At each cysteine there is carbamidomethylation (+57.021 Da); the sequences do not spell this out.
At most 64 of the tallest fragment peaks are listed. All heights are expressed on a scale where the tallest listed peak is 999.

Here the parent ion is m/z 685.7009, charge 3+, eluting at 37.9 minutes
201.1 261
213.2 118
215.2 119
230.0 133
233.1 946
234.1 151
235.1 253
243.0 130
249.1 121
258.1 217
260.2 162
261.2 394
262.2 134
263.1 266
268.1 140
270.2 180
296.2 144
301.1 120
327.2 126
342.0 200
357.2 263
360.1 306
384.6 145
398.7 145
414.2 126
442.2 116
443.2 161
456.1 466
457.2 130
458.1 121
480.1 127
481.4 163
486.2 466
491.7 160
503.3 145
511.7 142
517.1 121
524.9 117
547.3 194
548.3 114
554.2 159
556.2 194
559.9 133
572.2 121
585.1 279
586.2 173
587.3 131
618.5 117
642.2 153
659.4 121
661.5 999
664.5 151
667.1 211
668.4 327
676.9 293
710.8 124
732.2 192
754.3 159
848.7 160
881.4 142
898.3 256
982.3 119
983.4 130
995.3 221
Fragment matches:
y4: 503.3
y6: 732.2
y8: 982.3
y9²⁺: 556.2
y11²⁺: 661.5
y13²⁺: 754.3
y15²⁺: 848.7
b2: 261.2
b3: 360.1
y4-NH3: 486.2
b2-H2O: 243.0
b4-H2O: 443.2
a2: 233.1
Best hit: M[+15.9949]IVTSSVPLEHLNDSLKR
Est. probability: 0.99
PTMs: oxidation on M1; Elemental formula: C88H151N25O29S; Monoisotopic mass: 2054.0830 Da; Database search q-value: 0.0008; Protein: Uncharacterized protein YpiF (ypiF, P54391); Location: 110-127; Neutral mass: 2054.081 Da

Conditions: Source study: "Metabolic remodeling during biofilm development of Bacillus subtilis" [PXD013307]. The sample analysed here came from Bacillus subtilis subsp. subtilis NCIB 3610 = ATCC 6051 = DSM 10. Sample details: strain: NCIB 3610; material: pellicle biofilm cells; time: 28 h. Protein digestion was performed with trypsin. The fragments were produced by HCD. Expect fragment mass errors of up to 0.5 m/z.